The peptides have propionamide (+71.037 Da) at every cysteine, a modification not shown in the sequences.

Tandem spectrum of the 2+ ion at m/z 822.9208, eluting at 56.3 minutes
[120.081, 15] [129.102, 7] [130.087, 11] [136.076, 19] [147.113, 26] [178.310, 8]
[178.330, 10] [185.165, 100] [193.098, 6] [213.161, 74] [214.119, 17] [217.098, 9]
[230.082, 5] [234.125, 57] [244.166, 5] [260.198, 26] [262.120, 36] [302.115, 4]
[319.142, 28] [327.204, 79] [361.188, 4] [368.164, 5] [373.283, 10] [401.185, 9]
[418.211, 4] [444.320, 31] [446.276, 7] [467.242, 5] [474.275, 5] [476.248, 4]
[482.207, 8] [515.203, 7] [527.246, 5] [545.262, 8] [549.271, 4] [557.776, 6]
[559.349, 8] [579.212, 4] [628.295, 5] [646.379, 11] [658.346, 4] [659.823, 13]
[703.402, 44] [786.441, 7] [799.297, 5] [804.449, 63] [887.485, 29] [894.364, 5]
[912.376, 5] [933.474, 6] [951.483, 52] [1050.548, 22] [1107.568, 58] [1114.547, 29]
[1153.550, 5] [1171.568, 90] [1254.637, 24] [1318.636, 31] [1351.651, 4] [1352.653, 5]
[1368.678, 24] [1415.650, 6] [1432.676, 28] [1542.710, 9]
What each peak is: 185.165 = a2, 1171.568 = y11, 327.204 = b3, 213.161 = b2, 804.449 = y8, 1107.568 = y11-CH4SO, 234.125 = internal NF-CO, 951.483 = y9, 703.402 = y7, 262.120 = internal NF, 444.320 = y4, 1318.636 = y12, 887.485 = y9-CH4SO, 1114.547 = y10, 319.142 = internal NFG, 1432.676 = y13, 147.113 = y1, 260.198 = y2, 1368.678 = y13-CH4SO, 1254.637 = y12-CH4SO, 1050.548 = y10-CH4SO, 136.076 = imm Y, 214.119 = internal VN, 120.081 = imm F, 659.823 = y12²⁺, 130.087 = y1-NH3, 646.379 = y6, 373.283 = y3, 559.349 = y5, 482.207 = internal NFGY, 129.102 = y1-H2O, 446.276 = a4, 786.441 = y8-H2O, 933.474 = y9-H2O, 1415.650 = y13-NH3, 557.776 = y10²⁺, 368.164 = internal FGY, 1153.550 = y11-H2O, 474.275 = b4, 467.242 = y9-H2O²⁺, 476.248 = y9²⁺, 549.271 = y10-NH3²⁺, 418.211 = internal VNFG, 361.188 = internal VNF
Possible identities: {"IVNFGYM(+15.99)TGSDALIK": 0.99}
Mods: oxidation on M7 | Monoisotopic mass: 1643.8229 Da

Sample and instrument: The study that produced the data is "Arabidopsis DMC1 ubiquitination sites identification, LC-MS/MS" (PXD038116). Recorded for this sample: organism: Arabidopsis thaliana; material: recombinant DMC1 protein purified from Escherichia coli; treatment: in vitro ubiquitination assay. Enzyme used for proteolysis: trypsin. Recorded on Orbitrap Fusion Lumos.